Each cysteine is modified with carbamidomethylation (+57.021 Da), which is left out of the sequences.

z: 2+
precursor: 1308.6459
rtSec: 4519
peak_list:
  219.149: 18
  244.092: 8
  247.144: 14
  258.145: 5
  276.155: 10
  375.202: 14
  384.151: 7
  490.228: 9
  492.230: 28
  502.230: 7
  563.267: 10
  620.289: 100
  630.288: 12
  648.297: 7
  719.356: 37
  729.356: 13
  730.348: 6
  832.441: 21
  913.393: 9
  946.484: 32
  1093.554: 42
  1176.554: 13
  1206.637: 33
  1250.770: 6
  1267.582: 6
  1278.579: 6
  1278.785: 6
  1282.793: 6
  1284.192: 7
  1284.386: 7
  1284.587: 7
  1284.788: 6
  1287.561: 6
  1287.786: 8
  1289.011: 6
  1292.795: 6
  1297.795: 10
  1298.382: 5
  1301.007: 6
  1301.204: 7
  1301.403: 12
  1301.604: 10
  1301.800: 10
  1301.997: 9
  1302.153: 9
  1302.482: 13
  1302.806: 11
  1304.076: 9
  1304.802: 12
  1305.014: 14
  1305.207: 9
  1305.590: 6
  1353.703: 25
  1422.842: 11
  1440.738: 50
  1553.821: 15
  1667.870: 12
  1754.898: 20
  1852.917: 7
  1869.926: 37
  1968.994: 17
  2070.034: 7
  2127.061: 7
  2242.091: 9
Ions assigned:
- y2, 276.155
- y4, 492.230
- y5, 563.267
- y6, 620.289
- y7, 719.356
- y8, 832.441
- y9, 946.484
- y10, 1093.554
- y11, 1206.637
- y12, 1353.703
- y13, 1440.738
- y14, 1553.821
- y15, 1667.870
- y16, 1754.898
- y17, 1869.926
- y18, 1968.994
- y19, 2070.034
- y20, 2127.061
- y21, 2242.091
- b2, 247.144
- b3, 375.202
- b4, 490.228
- b6, 648.297
- b11, 1176.554
- y2-H2O, 258.145
- b6-H2O, 630.288
- b7-H2O, 729.356
- a2, 219.149
- int(QD), 244.092
Best match: FVQDGTVDSNLSFLFNLVGASEEK [99%]
Elemental formula: C117H178N28O40
Bond coverage: 20 of 23
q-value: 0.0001
From protein: Slr1506 protein (slr1506, P73946)
Residues: 99-122

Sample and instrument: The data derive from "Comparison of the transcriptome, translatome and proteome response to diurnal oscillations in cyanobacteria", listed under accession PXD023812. Source species: Synechocystis sp. PCC 6803 substr. GT-I. Proteolytic enzyme: trypsin. Recorded with HCD fragmentation (instrument: Q Exactive HF).